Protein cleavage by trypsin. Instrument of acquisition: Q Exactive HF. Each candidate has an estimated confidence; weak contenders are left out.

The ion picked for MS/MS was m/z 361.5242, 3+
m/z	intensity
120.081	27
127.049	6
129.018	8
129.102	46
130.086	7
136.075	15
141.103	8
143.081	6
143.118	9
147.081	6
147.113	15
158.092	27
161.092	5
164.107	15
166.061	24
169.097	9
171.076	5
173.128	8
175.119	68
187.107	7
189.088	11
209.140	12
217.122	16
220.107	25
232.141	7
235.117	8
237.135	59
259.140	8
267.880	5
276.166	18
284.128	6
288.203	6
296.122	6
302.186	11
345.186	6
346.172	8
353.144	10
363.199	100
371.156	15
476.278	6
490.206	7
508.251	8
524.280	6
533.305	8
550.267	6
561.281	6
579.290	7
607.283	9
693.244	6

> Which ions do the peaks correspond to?
175.119 y_1; 276.166 y_2; 363.199 y_3; 476.278 y_4; 533.305 y_5; 237.135 b_2; 550.267 b_5; 607.283 b_6; 158.092 y_1-NH3; 259.140 y_2-NH3; 345.186 y_3-H2O; 346.172 y_3-NH3; 209.140 a_2; 579.290 a_6; 161.092 int ST-CO; 171.076 int ST-H2O; 189.088 int ST; 235.117 int HP; 371.156 int PDTG

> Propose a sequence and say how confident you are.
VHPDTGISTR
Confidence in the match: 95%